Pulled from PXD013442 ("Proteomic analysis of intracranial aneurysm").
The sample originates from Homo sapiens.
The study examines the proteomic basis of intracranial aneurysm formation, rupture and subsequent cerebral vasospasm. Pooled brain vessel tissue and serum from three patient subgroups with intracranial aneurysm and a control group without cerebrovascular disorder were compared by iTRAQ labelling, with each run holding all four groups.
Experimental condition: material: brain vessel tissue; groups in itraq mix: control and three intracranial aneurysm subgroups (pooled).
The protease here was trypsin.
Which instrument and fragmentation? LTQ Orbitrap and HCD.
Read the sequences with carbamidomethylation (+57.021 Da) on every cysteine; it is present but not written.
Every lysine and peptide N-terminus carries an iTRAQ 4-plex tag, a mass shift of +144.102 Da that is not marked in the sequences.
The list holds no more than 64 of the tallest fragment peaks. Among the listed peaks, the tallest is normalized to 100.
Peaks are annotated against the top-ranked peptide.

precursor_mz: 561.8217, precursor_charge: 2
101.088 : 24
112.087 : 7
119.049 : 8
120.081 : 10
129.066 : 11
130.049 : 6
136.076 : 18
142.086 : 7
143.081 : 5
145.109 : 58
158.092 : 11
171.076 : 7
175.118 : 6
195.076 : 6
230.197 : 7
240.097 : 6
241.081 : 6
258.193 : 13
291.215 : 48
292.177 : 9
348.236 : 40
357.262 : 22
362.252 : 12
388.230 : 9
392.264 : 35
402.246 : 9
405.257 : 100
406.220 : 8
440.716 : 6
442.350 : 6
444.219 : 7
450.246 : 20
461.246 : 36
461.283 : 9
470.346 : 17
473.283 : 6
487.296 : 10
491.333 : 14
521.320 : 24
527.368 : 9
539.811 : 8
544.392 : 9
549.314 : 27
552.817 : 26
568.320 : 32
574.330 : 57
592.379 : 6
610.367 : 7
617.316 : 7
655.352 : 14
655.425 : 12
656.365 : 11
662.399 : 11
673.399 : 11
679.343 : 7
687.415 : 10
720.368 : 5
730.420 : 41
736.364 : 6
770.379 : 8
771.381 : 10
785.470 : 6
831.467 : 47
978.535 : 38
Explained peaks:
- y1 +R, 175.12
- y4 +TQG, 461.25
- y5 +I, 574.33
- y6 +V, 673.40
- y7 +G, 730.42
- y8 +T, 831.47
- b1 +F, 292.18
- b3 +TG, 450.25
- b4 +V, 549.31
- b5 +I, 662.40
- y1-NH3, 158.09
- y4-NH3, 444.22
- y6-NH3, 656.37
- a4, 521.32
- precursor-H2O^2, 552.82
- R-NH3 immonium, 112.09
- F immonium, 120.08
- tag ion, 145.11
Potential peptides:
1) FTGVITQGR (prob. 99%)
Mods: only the fixed ones | Formula: C47[13C]3H83N14[15N]O14 | Mass error: -2.4 ppm | Bonds covered: 6 of 8 | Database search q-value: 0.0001